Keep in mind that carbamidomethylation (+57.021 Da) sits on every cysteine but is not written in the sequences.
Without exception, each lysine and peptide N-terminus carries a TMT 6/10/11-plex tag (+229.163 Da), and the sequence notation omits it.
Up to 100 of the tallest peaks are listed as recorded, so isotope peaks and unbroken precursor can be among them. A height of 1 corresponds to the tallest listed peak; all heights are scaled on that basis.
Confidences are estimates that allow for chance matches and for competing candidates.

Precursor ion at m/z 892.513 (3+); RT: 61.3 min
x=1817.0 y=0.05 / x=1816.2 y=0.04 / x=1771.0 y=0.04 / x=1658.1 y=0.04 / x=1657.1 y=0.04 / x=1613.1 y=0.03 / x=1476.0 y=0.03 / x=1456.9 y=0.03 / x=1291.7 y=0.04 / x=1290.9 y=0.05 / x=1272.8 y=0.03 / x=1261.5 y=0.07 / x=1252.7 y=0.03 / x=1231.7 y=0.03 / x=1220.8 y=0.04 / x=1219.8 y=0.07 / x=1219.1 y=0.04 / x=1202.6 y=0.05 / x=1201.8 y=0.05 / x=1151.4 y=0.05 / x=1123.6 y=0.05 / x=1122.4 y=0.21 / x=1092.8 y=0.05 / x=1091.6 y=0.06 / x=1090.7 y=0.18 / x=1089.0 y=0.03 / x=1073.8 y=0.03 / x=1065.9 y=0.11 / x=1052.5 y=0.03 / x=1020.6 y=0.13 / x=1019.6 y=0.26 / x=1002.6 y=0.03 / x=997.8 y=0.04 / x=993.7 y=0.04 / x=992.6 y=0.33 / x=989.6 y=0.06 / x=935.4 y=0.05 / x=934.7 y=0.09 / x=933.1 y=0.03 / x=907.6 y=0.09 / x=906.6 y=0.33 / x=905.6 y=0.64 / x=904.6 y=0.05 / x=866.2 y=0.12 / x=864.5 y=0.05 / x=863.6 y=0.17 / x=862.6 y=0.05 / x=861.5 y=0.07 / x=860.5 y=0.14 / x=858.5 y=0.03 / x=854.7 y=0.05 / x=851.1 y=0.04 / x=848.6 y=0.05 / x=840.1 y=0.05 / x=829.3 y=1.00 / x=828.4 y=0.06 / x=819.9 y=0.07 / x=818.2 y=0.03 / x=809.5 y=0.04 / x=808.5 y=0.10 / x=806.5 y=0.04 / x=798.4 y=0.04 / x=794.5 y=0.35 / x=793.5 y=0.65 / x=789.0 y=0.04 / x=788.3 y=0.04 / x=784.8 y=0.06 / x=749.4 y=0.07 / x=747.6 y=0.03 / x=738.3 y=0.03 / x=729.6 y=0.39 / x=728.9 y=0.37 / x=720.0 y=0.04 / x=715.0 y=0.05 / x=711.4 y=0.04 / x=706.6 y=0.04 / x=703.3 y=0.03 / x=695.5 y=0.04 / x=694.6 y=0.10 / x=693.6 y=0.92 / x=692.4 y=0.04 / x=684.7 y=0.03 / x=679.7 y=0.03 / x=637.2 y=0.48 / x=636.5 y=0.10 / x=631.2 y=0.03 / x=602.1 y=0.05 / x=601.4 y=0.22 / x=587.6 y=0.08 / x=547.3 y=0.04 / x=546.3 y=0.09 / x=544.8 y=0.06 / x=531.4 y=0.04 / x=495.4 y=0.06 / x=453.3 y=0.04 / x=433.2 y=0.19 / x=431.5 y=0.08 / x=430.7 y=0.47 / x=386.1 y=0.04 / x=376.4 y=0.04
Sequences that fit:
#1 ASKDEVIALAEANPDFLGK (0.99)
Mods: only the fixed ones
Calculated monoisotopic mass: 2674.5150 Da
Explained intensity: 65%
Bond coverage: 13 of 18
Source protein: Uncharacterized protein (PECAL_3P08260, A0A8J2SDU7)
Protein positions: 69-87
Precursor neutral mass: 2674.517 Da
Residues whose order the peaks leave open: A1-D4, V6-I7, D15-F16
Fragment ions: 376.4 -> y1; 430.7 -> b4^2; 433.2 -> y2; 546.3 -> y3; 547.3 -> y3 iso1; 601.4 -> b7^2 or y9-H2O^2; 637.2 -> b8^2; 693.6 -> y4 or b9^2; 728.9 -> b10^2; 793.5 -> b11^2; 808.5 -> y5; 809.5 -> y5 iso1; 829.3 -> b12^2; 860.5 -> b4; 861.5 -> b4 iso1; 905.6 -> y6; 906.6 -> y6 iso1; 934.7 -> b14^2; 989.6 -> b5; 1002.6 -> y7-NH3; 1019.6 -> y7; 1020.6 -> y7 iso1; 1065.9 -> b16^2; 1090.7 -> y8; 1091.6 -> y8 iso1; 1122.4 -> b17^2; 1201.8 -> b7; 1219.8 -> y9; 1220.8 -> y9 iso1; 1272.8 -> b8; 1290.9 -> y10; 1291.7 -> y10 iso1; 1456.9 -> b10; 1657.1 -> b12; 1658.1 -> b12 iso1; 1771.0 -> b13; 1816.2 -> y15; 1817.0 -> y15 iso1

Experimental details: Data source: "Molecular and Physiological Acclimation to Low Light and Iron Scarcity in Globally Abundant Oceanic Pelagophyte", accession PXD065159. This sample is of Pelagomonas calceolata origin. Experimental condition: strain: CCMP1756; material: cells; medium: Aquil synthetic seawater; mixed conditions: iron replete, deplete and resupply at high and low light, day and night, plus pooled reference; fraction: 9. The protease here was trypsin. MS2 spectra: CID, acquired on LTQ Orbitrap Velos. Expect fragment mass errors of up to 0.5 m/z.